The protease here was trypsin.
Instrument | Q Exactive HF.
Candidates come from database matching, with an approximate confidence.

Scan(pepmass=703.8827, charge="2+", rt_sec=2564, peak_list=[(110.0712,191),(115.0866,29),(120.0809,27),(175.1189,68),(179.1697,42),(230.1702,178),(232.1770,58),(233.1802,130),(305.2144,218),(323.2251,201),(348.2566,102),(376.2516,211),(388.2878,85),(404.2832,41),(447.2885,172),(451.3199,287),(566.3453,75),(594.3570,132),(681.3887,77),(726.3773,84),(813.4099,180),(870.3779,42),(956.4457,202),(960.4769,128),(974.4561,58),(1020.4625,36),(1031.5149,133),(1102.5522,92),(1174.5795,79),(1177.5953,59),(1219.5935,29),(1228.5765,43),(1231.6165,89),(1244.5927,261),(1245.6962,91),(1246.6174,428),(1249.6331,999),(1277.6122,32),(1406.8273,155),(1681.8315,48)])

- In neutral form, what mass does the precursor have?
  Subtract 1.00728 from the m/z and multiply the result by 2: 1405.751 Da.

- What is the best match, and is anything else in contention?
  (+304.21)-AAFSC(+57.02)DK(+304.21) [almost certain]

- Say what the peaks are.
  m/z 451.32: y1 +K(+304.21)
m/z 566.35: y2 +D
m/z 726.38: y3 +C(+57.02)
m/z 813.41: y4 +S
m/z 960.48: y5 +F
m/z 1031.51: y6 +A
m/z 376.25: b1 +(+304.21)-A
m/z 447.29: b2 +A
m/z 594.36: b3 +F
m/z 681.39: b4 +S
m/z 956.45: b6 +C(+57.02)D
m/z 348.26: a1
m/z 120.08: imm(F)
m/z 305.21: tag ion

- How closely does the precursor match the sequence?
  The expected m/z is 703.8833, making the error -0.9 ppm.